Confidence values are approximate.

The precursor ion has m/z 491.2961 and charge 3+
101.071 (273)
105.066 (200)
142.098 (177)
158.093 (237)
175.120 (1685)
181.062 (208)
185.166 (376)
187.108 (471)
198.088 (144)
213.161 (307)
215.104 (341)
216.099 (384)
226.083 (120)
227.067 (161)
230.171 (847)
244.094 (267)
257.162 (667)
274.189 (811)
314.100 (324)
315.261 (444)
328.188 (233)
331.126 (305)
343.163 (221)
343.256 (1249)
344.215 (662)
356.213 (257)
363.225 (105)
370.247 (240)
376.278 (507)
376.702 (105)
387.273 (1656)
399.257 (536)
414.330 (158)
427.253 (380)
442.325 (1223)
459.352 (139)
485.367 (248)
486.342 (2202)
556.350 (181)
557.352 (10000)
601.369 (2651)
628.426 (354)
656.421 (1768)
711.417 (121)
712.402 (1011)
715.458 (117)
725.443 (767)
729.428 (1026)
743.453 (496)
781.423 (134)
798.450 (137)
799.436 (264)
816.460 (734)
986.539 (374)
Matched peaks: 101.071 (immonium Q), 158.093 (y1-17), 175.120 (y1), 185.166 (VI-28 internal), 187.108 (VS internal), 198.088 (SQ-18 internal), 213.161 (VI internal), 215.104 (VD internal), 216.099 (SQ internal), 230.171 (cleaved tag), 244.094 (QD internal), 257.162 (y2-17), 274.189 (y2), 315.261 (a1), 328.188 (DVI internal), 331.126 (SQD internal), 343.163 (QDV internal), 343.256 (b1), 356.213 (y6-18^2+), 370.247 (y3-17), 387.273 (y3), 414.330 (a2), 442.325 (b2), 486.342 (y4), 557.352 (b3), 601.369 (y5), 628.426 (a4), 656.421 (b4), 711.417 (y6-18), 712.402 (y6-17), 715.458 (a5), 725.443 (b5-18), 729.428 (y6), 743.453 (b5), 798.450 (y7-18), 799.436 (y7-17), 816.460 (y7), 986.539 (b7)
First choice: (+229.16)-LVDVSQDVIVR (high, 99%)
Modifications: a TMT 6/10/11-plex tag on the N-terminus; Formula: C62[13C]4H115N16[15N]O20; Calculated monoisotopic mass: 1470.8609 Da; Error: +3.8 ppm; Bond coverage: 10 of 10; From protein: DNA-directed RNA polymerase subunit beta' (rpoC, Q250N9); Protein positions: 766-776; Protein's organism: Desulfitobacterium hafniense

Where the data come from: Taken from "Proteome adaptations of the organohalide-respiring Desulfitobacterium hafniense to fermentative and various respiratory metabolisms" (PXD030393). Organism: Desulfitobacterium hafniense DCB-2. Sample conditions: strain: DCB-2; material: cells; extract: OFF-Gel peptide fraction; fraction: 01. Enzyme used for proteolysis: trypsin. Run on Orbitrap Fusion Lumos, fragmented with HCD.